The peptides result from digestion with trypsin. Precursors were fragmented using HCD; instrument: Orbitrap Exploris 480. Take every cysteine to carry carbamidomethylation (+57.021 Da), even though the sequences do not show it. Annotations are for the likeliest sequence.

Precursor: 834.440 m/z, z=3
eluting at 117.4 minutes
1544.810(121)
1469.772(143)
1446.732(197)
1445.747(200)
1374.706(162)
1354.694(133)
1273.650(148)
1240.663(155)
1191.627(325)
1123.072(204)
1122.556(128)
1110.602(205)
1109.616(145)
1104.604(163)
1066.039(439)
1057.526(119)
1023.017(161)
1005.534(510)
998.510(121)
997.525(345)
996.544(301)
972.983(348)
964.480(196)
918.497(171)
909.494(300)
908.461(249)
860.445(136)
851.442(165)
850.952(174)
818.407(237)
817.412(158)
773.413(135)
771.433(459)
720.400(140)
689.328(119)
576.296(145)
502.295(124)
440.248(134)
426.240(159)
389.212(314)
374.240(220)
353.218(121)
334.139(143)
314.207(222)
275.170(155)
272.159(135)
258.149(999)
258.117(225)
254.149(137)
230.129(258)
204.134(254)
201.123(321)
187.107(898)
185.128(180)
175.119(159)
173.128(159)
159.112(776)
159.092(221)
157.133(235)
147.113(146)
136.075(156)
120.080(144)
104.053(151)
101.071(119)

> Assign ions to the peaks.
258.149 b3
187.107 b2
159.112 y3^2
1066.039 y21^2
972.983 y19^2
204.134 y2
908.461 y18^2
157.133 int AL-28
374.240 y4
1110.602 y11
1445.747 y14
964.480 y19-17^2
185.128 int AL
850.952 y17^2
1374.706 y13
136.075 Y immonium
1273.650 y12
147.113 y1
576.296 y6
254.149 int ALS-18
860.445 y9
272.159 int ALS
440.248 b5-18
353.218 b4-18
998.510 b20-17^2
1544.810 y15
1057.526 y21-17^2

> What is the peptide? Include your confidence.
SVALSVEDGVVATYIHNAVSDGLGK (fairly high, 90%)
Likely co-fragmented peptide: SILYSVSFPEGLTVR (2+), giving y1 175.119, b2 201.123, b3 314.207, y7 771.433, y8 918.497, y9 1005.534, y10 1104.604, y12 1354.694